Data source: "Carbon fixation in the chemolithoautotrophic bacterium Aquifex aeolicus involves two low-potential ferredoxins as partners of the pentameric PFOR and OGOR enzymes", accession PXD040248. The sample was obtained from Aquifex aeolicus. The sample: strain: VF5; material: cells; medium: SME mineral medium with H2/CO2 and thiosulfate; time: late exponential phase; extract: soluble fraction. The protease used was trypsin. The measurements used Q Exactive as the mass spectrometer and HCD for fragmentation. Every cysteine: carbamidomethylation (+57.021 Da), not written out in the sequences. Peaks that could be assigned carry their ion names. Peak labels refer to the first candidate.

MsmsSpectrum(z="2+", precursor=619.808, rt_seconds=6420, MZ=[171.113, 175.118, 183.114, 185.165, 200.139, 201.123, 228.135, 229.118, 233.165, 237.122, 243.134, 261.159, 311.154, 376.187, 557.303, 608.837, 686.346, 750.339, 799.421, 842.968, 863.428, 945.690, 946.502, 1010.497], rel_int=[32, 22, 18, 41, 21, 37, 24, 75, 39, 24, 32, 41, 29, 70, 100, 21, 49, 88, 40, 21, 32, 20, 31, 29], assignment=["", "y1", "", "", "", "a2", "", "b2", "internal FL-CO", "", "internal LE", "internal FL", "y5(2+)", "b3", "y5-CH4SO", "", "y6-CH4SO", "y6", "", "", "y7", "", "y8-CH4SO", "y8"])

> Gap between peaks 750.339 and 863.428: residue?
The spacing of 113.089 matches leucine or isoleucine (L/I), whose residue mass is 113.084.

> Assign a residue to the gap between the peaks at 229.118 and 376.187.
Gap: 147.069 | Match: phenylalanine (F) | Residue mass: 147.068

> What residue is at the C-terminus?
Arginine [R].

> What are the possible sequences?
LDFLEPM[+15.9949]TTR
P(correct): 0.99

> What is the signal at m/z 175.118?
At m/z 175.118 the ion is y1, which denotes the last residue (R), charge 1+.

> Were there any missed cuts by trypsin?
No.

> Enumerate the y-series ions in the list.
y1, y5, y6, y7 and y8.

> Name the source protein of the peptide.
Uncharacterized protein (aq_199, O66578), residues 158 to 167.